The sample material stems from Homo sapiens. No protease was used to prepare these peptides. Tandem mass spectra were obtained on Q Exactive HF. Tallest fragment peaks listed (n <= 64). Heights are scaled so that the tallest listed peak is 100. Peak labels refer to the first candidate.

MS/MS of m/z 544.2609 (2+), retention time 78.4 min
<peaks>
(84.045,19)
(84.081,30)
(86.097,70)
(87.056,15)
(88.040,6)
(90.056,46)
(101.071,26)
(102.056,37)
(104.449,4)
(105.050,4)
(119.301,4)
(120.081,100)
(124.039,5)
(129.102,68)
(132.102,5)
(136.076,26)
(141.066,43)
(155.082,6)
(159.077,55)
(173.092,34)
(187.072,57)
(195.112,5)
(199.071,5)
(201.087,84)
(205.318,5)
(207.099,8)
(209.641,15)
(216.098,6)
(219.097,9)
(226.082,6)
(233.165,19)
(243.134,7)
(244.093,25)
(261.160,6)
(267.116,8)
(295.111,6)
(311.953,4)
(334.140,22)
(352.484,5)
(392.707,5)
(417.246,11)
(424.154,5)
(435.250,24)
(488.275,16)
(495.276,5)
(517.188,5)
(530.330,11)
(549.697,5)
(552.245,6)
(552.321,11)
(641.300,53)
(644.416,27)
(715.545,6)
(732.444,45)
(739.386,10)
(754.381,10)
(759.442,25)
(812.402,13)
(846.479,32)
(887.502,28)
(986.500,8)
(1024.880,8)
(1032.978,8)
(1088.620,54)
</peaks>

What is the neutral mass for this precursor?
Neutral mass = 2 × (m/z − 1.00728) = 1086.507 Da.

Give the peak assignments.
y1 (90.056); y2 (219.097); y5 (641.300); y6 (754.381); b2 (187.072); b3 (334.140); y2-H2O (201.087); a2 (159.077); internal YME (424.154); internal KYME (552.245); internal FLKY (552.321); E-H2O immonium (84.045); K-NH3 immonium (84.081); L/I immonium (86.097); E immonium (102.056); F immonium (120.081); Y immonium (136.076)

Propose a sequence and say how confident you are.
GEFLKYMEA (prob. 98%)